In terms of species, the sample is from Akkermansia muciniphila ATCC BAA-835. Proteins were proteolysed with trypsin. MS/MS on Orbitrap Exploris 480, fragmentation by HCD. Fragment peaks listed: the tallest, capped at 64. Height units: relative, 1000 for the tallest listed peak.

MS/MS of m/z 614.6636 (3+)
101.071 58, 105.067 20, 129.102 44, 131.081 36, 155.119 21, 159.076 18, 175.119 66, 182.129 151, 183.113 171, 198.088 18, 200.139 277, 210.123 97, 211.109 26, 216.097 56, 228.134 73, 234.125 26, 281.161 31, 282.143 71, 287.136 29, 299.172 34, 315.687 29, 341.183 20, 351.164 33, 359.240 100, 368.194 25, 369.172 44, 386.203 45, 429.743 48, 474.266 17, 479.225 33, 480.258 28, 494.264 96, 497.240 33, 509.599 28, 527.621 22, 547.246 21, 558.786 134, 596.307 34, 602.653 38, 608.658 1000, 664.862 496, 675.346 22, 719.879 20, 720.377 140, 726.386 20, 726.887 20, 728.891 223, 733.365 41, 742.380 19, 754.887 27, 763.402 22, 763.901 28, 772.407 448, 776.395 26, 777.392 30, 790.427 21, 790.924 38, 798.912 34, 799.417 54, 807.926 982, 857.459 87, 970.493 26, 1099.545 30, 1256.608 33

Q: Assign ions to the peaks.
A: 101.071: a1, 131.081: int AS-28, 159.076: int AS, 175.119: y1, 198.088: int SQ-18, 200.139: a2, 210.123: b2-18, 211.109: b2-17, 216.097: int SQ, 228.134: b2, 281.161: b3-18, 282.143: b3-17, 287.136: int ASQ, 299.172: b3, 315.687: y5^2+, 359.240: y3, 368.194: b4-18, 369.172: b4-17, 386.203: b4, 429.743: y7^2+, 474.266: y4, 494.264: y8^2+, 497.240: b5-17, 558.786: y9^2+, 596.307: b6-17, 608.658: prec-18^3+, 664.862: y11^2+, 719.879: y12-18^2+, 720.377: y12-17^2+, 728.891: y12^2+, 733.365: b13-18^2+, 763.402: y13-18^2+, 763.901: y13-18^2+ isotope, 772.407: y13^2+, 798.912: b14^2+, 799.417: y14-17^2+, 807.926: y14^2+, 857.459: y15^2+, 970.493: y8-17, 1099.545: y9-17

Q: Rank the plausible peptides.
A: QVASQVLEEVERDIAR, probability 0.99

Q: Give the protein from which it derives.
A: Bifunctional protein FolD (folD, B2UM17), residues 8 to 23.